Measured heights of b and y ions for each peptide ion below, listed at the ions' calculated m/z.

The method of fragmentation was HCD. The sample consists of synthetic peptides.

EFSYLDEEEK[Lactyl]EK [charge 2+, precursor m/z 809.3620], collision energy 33
147.1128 -> 7.5 (y1+)
276.1554 -> 11.1 (y2+)
277.1183 -> 23.0 (b2+)
364.1503 -> 12.8 (b3+)
476.2715 -> 39.0 (y3+)
605.3141 -> 24.8 (y4+)
734.3567 -> 25.2 (y5+)
863.3993 -> 31.7 (y6+)
978.4262 -> 100.0 (y7+)
1091.5103 -> 70.6 (y8+)
1254.5736 -> 25.2 (y9+)
1341.6056 -> 34.1 (y10+)

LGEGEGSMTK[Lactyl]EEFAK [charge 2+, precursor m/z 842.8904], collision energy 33
147.1128 -> 35.1 (y1+)
171.1128 -> 37.6 (b2+)
218.1499 -> 28.6 (y2+)
300.1554 -> 19.7 (b3+)
357.1768 -> 9.7 (b4+)
365.2183 -> 28.8 (y3+)
462.7373 -> 2.9 (y7++)
486.2195 -> 7.6 (b5+)
494.2609 -> 27.6 (y4+)
600.2842 -> 3.3 (y10++)
623.3035 -> 35.4 (y5+)
823.4196 -> 37.5 (y6+)
924.4673 -> 62.9 (y7+)
1055.5078 -> 40.0 (y8+)
1142.5398 -> 32.1 (y9+)
1199.5613 -> 100.0 (y10+)
1328.6039 -> 19.7 (y11+)
1385.6254 -> 54.5 (y12+)
1514.6680 -> 3.8 (y13+)
1571.6893 -> 13.5 (y14+)

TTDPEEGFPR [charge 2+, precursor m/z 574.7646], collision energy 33
175.1190 -> 6.9 (y1+)
203.1026 -> 12.1 (b2+)
272.1717 -> 12.4 (y2+)
318.1296 -> 4.5 (b3+)
416.2034 -> 34.8 (y7++)
419.2401 -> 2.8 (y3+)
473.7169 -> 2.3 (y8++)
476.2616 -> 22.7 (y4+)
524.2407 -> 0.8 (y9++)
605.3042 -> 22.1 (y5+)
734.3468 -> 19.5 (y6+)
831.3995 -> 100.0 (y7+)
946.4265 -> 27.7 (y8+)
1047.4741 -> 2.3 (y9+)

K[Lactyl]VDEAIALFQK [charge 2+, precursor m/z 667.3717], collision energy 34
147.1128 -> 42.2 (y1+)
275.1714 -> 26.2 (y2+)
300.1918 -> 36.2 (b2+)
360.2262 -> 1.4 (y6++)
400.2134 -> 1.9 (b7++)
415.2187 -> 29.2 (b3+)
422.2398 -> 64.5 (y3+)
535.3239 -> 36.0 (y4+)
544.2613 -> 8.0 (b4+)
606.3610 -> 58.0 (y5+)
615.2985 -> 10.8 (b5+)
719.4450 -> 22.9 (y6+)
728.3825 -> 7.3 (b6+)
790.4822 -> 24.5 (y7+)
799.4196 -> 8.2 (b7+)
912.5037 -> 2.5 (b8+)
919.5247 -> 15.0 (y8+)
1034.5516 -> 100.0 (y9+)
1133.6201 -> 19.9 (y10+)
1187.6306 -> 2.2 (b10+)

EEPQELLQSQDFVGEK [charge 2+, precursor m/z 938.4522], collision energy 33
147.1128 -> 27.5 (y1+)
259.0925 -> 27.3 (b2+)
333.1768 -> 64.1 (y3+)
432.2453 -> 42.1 (y4+)
579.3137 -> 44.8 (y5+)
613.2464 -> 14.3 (b5+)
694.3406 -> 24.0 (y6+)
726.3304 -> 10.2 (b6+)
809.4096 -> 30.6 (y14++)
822.3992 -> 22.8 (y7+)
909.4312 -> 100.0 (y8+)
1037.4899 -> 65.8 (y9+)
1150.5739 -> 97.5 (y10+)
1263.6580 -> 43.4 (y11+)
1392.7006 -> 51.4 (y12+)

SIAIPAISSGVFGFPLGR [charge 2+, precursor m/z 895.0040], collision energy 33
175.1190 -> 3.5 (y1+)
201.1234 -> 41.4 (b2+)
232.1404 -> 1.8 (y2+)
272.1605 -> 65.4 (b3+)
385.2445 -> 3.2 (b4+)
442.2773 -> 10.4 (y4+)
553.3344 -> 2.2 (b6+)
589.3456 -> 1.6 (y5+)
646.3671 -> 8.4 (y6+)
702.8853 -> 2.7 (y14++)
793.4355 -> 10.5 (y7+)
892.5040 -> 1.9 (y8+)
949.5254 -> 7.5 (y9+)
1036.5575 -> 8.8 (y10+)
1123.5895 -> 30.4 (y11+)
1236.6736 -> 8.5 (y12+)
1307.7107 -> 5.1 (y13+)
1404.7634 -> 100.0 (y14+)

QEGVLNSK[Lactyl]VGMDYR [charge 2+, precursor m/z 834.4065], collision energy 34
175.1190 -> 30.7 (y1+)
258.1085 -> 10.8 (b2+)
315.1299 -> 17.2 (b3+)
338.1823 -> 100.0 (y2+)
414.1983 -> 6.0 (b4+)
453.2092 -> 5.0 (y3+)
641.2712 -> 34.8 (y5+)
740.3396 -> 24.7 (y6+)
940.4557 -> 14.4 (y7+)
1027.4877 -> 31.7 (y8+)
1141.5306 -> 47.9 (y9+)
1215.6038 -> 3.8 (b11+)
1254.6147 -> 49.2 (y10+)
1353.6831 -> 5.5 (y11+)
1410.7046 -> 21.5 (y12+)

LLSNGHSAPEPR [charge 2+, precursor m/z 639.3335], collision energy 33
227.1754 -> 26.7 (b2+)
272.1717 -> 100.0 (y2+)
401.2143 -> 22.6 (y3+)
498.2671 -> 27.7 (y4+)
569.3042 -> 23.3 (y5+)
656.3362 -> 43.2 (y6+)
1051.4916 -> 49.4 (y10+)